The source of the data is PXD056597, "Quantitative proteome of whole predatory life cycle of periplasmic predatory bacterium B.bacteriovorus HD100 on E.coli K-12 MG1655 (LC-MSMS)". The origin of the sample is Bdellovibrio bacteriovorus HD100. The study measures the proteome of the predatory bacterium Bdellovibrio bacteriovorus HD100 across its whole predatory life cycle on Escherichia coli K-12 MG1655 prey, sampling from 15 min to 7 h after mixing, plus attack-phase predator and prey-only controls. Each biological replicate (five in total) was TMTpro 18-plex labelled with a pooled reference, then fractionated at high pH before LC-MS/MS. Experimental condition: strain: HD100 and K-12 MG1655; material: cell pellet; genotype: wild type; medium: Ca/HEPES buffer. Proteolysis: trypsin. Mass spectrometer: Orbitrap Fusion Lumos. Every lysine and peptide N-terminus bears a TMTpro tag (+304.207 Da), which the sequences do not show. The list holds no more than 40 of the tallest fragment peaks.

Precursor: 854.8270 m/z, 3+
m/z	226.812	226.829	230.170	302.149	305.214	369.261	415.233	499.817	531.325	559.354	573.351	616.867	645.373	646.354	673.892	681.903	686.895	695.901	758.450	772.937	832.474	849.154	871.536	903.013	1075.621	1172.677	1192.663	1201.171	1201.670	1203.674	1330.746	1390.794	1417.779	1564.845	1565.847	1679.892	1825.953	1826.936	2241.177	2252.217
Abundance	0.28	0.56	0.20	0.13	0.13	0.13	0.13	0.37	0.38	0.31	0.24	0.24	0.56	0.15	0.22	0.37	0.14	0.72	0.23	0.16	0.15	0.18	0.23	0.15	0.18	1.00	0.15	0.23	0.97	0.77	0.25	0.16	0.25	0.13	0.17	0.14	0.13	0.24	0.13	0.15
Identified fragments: 531.325 y5 | 758.450 y7 | 871.536 y8 | 1075.621 y10 | 1172.677 y11 | 1330.746 y13 | 1417.779 y14 | 1564.845 y15 | 1825.953 y17 | 369.261 b1++ | 499.817 b3++ | 573.351 b4++ | 616.867 b5++ | 1390.794 b7 | 695.901 b7++ | 772.937 b9++ | 903.013 b11++ | 686.895 b7-H2O++ | 849.154 precursor-NH3+++ | 302.149 int(PGF) | 415.233 int(PGFL) | 305.214 whole tag | 1565.847 y15 isotope
Best candidate: KFNFSGTPGFLINGVSLR (prob. 0.99)
Mods: only the fixed ones
Molecular formula: C107[13C]14H190N26[15N]4O30
Theoretical neutral mass: 2561.4615 Da
Precursor error: -0.9 ppm
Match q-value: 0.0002
From protein: Disulfide interchange protein (Bd0789, Q6MPQ8)
Taxon: Bdellovibrio bacteriovorus
Neutral mass: 2561.459 Da
Residues whose order the peaks leave open: F2-N3, G6-T7, I12-N13, G14-R18